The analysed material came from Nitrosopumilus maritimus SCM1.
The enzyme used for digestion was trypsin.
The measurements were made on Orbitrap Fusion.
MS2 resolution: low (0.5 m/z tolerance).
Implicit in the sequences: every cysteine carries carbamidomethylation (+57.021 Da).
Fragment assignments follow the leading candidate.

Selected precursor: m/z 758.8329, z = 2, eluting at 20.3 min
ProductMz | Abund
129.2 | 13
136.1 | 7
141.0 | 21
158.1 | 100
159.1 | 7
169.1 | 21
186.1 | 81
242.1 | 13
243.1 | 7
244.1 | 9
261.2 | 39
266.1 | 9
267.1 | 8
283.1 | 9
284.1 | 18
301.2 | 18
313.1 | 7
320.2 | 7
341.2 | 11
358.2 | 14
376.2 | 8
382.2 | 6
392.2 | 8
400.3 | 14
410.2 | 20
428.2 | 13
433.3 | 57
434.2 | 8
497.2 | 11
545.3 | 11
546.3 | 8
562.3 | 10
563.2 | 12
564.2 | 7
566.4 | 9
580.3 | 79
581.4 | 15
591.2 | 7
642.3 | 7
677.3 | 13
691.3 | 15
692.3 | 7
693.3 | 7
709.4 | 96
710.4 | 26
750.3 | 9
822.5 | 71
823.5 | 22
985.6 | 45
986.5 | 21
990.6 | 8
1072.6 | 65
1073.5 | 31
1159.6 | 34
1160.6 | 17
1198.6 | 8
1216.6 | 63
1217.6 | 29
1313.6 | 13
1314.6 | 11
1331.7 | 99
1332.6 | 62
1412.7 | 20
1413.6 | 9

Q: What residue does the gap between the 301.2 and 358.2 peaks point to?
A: The peaks are 57.0 apart, matching glycine (G) with residue mass 57.0.

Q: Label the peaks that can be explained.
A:
y1-H2O: 129.2
immonium Y: 136.1
a2: 158.1
b2-NH3: 169.1
b2: 186.1
y2-NH3: 244.1
y2: 261.2
b3-H2O: 283.1
b3-NH3: 284.1
b3: 301.2
b4-NH3: 341.2
b4: 358.2
y3: 376.2
b5-NH3: 428.2
y4: 433.3
y4 M+1: 434.2
y5-H2O: 562.3
y5-NH3: 563.2
y5: 580.3
y5 M+1: 581.4
b7-H2O: 677.3
y6-H2O: 691.3
y6: 709.4
y6 M+1: 710.4
y7: 822.5
y7 M+1: 823.5
y8: 985.6
y8 M+1: 986.5
y9: 1072.6
y9 M+1: 1073.5
y10: 1159.6
y10 M+1: 1160.6
y11-H2O: 1198.6
y11: 1216.6
y11 M+1: 1217.6
y12-H2O: 1313.6
y12: 1331.7
y12 M+1: 1332.6

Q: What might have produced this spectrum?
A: NADGSSYIEFGDNK - 0.99

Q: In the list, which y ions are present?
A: y2, y3, y4, y5, y6, y7, y8, y9, y10, y11 and y12.

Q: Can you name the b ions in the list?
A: b2, b3 and b4.

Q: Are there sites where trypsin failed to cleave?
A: Missed cleavages: none.

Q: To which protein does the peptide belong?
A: Exosome complex component Rrp41 (rrp41, A9A5C9), residues 38 to 51.